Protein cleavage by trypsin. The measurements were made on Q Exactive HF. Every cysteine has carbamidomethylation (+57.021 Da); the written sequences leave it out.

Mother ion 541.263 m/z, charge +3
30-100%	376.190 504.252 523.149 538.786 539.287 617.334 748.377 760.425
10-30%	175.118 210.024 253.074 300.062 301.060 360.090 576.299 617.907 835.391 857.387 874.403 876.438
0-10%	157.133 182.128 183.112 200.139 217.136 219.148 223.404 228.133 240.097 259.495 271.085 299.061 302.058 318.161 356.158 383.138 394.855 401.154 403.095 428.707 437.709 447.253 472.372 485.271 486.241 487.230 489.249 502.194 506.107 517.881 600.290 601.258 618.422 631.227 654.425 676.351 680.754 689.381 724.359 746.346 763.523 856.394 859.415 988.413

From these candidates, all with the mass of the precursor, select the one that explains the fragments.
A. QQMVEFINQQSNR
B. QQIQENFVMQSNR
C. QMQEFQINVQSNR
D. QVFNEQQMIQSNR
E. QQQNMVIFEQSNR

Best fit: D
Ion types: b and y; matched: 6 for A, 3 for B, 3 for C, 10 for D and 3 for E.

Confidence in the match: very strong
Annotated peaks: y1 (175.12); a2 (200.14); b2 (228.13); y3 (376.19); y4-H2O (486.24); y4-NH3 (487.23); b4 (489.25); y4 (504.25); b5-NH3 (601.26); y5 (617.33); b6 (746.35); y6 (748.38); b7-H2O (856.39); b7-NH3 (857.39); y7-NH3 (859.42); b7 (874.40); y7 (876.44); b8-NH3 (988.41)